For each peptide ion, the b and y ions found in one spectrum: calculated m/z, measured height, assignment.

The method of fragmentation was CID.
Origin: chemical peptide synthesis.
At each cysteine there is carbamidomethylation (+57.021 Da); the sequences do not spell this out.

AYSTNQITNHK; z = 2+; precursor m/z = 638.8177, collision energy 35
235.108 9 b2
284.172 6 y2
306.677 1 y5^2+
322.140 5 b3
370.706 2 y6^2+
398.215 13 y3
423.187 1 b4
427.728 4 y7^2+
478.251 11 y8^2+
499.262 38 y4
521.767 100 y9^2+
537.230 4 b5
565.765 2 b10^2+
603.299 27 y10^2+
612.346 32 y5
665.289 4 b6
740.405 16 y6
778.373 9 b7
854.448 24 y7
879.421 4 b8
955.496 13 y8
993.464 4 b9
1042.528 37 y9
1130.522 12 b10

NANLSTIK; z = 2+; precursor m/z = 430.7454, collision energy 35
147.113 11 y1
186.087 25 b2
260.197 5 y2
281.184 1 y5^2+
300.130 21 b3
338.205 5 y6^2+
361.245 11 y3
373.724 22 y7^2+
413.214 74 b4
448.277 45 y4
500.246 4 b5
561.361 37 y5
601.294 4 b6
675.404 100 y6
714.378 6 b7
746.441 13 y7

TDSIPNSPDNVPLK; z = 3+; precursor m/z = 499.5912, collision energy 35
147.113 3 y1
179.128 1 y3^2+
217.082 100 b2
260.197 3 y2
285.684 2 y5^2+
304.114 11 b3
343.198 8 y6^2+
357.250 23 y3
391.724 74 y7^2+
417.198 36 b4
435.240 7 y8^2+
456.318 5 y4
492.261 7 y9^2+
514.251 3 b5
540.788 94 y10^2+
570.361 24 y5
597.330 15 y11^2+
628.294 21 b6
640.846 97 y12^2+
685.388 9 y6
698.359 14 y13^2+
715.326 4 b7
782.441 32 y7
812.378 1 b8
869.473 3 y8
983.516 1 y9
1080.568 1 y10

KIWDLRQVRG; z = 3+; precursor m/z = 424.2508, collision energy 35
166.108 1 y3^2+
230.137 1 y4^2+
232.140 1 y2
242.186 2 b2
272.150 1 b4^2+
308.188 1 y5^2+
331.209 1 y3
422.243 1 y7^2+
428.266 1 b3
459.267 3 y4
515.283 78 y8^2+
520.306 1 b8^2+
543.293 100 b4
571.825 56 y9^2+
615.369 1 y5
656.377 1 b5
728.453 1 y6
812.478 1 b6
843.480 1 y7

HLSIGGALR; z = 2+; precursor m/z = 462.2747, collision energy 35
175.119 2 y1
226.137 1 b4^2+
237.145 1 y5^2+
251.150 48 b2
288.203 1 y2
293.687 1 y6^2+
318.677 1 b7^2+
337.203 1 y7^2+
338.182 4 b3
359.240 1 y3
375.219 1 b8^2+
393.745 2 y8^2+
416.262 2 y4
451.266 3 b4
473.283 11 y5
508.288 1 b5
565.309 1 b6
586.367 11 y6
636.346 2 b7
673.399 100 y7
749.430 2 b8
786.483 19 y8

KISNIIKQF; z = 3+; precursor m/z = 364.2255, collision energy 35
165.113 1 b3^2+
166.086 48 y1
222.134 1 b4^2+
242.186 3 b2
268.166 32 y4^2+
278.676 25 b5^2+
294.145 5 y2
324.708 7 y5^2+
329.218 9 b3
335.218 44 b6^2+
399.266 2 b7^2+
422.240 66 y3
425.245 1 y7^2+
443.261 56 b4
463.295 21 b8^2+
535.324 100 y4
556.345 41 b5
648.408 1 y5
669.429 1 b6
797.524 3 b7